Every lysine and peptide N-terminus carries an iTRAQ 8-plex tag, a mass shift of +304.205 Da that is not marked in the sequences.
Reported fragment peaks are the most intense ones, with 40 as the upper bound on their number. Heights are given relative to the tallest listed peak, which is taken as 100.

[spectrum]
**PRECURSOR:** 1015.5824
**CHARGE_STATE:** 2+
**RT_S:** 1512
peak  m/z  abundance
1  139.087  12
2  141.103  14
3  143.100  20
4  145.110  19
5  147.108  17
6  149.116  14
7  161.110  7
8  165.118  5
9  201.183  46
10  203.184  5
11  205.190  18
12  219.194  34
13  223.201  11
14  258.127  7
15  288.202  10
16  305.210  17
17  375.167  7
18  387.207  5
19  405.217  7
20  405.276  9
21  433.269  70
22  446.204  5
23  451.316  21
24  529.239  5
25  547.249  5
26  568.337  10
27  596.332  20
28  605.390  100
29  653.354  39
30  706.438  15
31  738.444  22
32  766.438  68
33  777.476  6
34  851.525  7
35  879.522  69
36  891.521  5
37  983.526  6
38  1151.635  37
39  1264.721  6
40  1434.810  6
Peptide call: QYGIIPYNATPGK
How sure: high
Could also be: none in contention
Monoisotopic mass: 2029.1458 Da
Mass error: +2.2 ppm
Intensity explained: 68%
Cleavages seen: 10 of 12
Measured neutral mass: 2029.150 Da
Ions assigned: y3 at 605.390; b1 at 433.269; b5 at 879.522; b4 at 766.438; b3 at 653.354; y8 at 1151.635; a4 at 738.444; y1 at 451.316; b2 at 596.332; intact tag at 305.210; y4 at 706.438; a2 at 568.337; a1 at 405.276; a5 at 851.525; PYN internal at 375.167; y9 at 1264.721; y5 at 777.476; y11 at 1434.810; PYNA internal at 446.204; y6 at 891.521; PYNAT internal at 547.249

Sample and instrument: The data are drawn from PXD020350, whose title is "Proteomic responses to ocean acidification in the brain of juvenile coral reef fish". Biological source: Acanthochromis polyacanthus. Sample conditions: material: whole brain; time: juvenile, 5 weeks old; extract: protein, tryptic peptides, SCX fractionated; mixed channels: control and elevated CO2 (short-term, long-term, inter-generational) for sensitive and tolerant parental phenotypes. The peptides come from proteins digested with trypsin. The instrument in this experiment was Q Exactive HF.